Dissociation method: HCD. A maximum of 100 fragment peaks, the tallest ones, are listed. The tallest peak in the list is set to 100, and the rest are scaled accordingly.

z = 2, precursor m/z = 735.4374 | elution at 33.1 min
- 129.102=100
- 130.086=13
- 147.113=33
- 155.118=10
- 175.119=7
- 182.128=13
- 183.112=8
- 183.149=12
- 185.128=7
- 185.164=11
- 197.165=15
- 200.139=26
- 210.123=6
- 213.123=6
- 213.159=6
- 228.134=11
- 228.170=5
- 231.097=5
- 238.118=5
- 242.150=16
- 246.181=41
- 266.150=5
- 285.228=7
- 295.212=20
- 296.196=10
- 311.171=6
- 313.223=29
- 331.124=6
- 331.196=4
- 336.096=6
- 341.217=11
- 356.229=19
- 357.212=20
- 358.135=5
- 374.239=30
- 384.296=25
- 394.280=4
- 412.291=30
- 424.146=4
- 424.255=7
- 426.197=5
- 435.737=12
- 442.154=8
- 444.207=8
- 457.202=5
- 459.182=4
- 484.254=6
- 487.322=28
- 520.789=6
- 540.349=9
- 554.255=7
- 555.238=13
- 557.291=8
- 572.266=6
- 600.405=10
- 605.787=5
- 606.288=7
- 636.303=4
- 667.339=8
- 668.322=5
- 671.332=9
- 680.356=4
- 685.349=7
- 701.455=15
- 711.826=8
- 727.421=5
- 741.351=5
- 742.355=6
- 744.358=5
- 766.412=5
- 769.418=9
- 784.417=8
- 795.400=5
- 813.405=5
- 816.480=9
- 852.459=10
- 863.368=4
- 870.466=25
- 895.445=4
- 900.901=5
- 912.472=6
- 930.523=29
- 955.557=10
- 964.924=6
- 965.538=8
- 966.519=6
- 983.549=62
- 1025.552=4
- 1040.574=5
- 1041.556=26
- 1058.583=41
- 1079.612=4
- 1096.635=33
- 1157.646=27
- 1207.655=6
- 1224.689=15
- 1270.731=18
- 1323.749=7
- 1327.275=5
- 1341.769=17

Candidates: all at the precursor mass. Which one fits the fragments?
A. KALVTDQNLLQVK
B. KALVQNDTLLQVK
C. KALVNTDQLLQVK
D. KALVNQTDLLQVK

Answer: B

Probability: 0.99
Labelled peaks: y1 = 147.113, y2 = 246.181, y3 = 374.239, y4 = 487.322, y5 = 600.405, y6 = 701.455, y7 = 816.480, y8 = 930.523, y9 = 1058.583, y10 = 1157.646, y11 = 1270.731, y12 = 1341.769, b2 = 200.139, b3 = 313.223, b4 = 412.291, b5 = 540.349, b7 = 769.418, b8 = 870.466, b8++ = 435.737, b9 = 983.549, b10 = 1096.635, b11 = 1224.689, b12 = 1323.749, y1-H2O = 129.102, y1-NH3 = 130.086, y2-H2O = 228.170, y3-H2O = 356.229, y3-NH3 = 357.212, y9-H2O = 1040.574, y9-NH3 = 1041.556, y9-H2O++ = 520.789, b2-H2O = 182.128, b2-NH3 = 183.112, b3-H2O = 295.212, b3-NH3 = 296.196, b4-H2O = 394.280, b8-H2O = 852.459, b9-H2O = 965.538, b9-NH3 = 966.519, b10-NH3 = 1079.612, b11-NH3 = 1207.655, a3 = 285.228, a4 = 384.296, a9 = 955.557, internal AL = 185.128, internal LV-CO = 185.164, internal LV = 213.159, internal VQ = 228.134, internal LQ = 242.150, internal NDT = 331.124, internal LVQ = 341.217, internal QND = 358.135, internal NDTL = 444.207, internal VQND = 457.202, internal QNDT = 459.182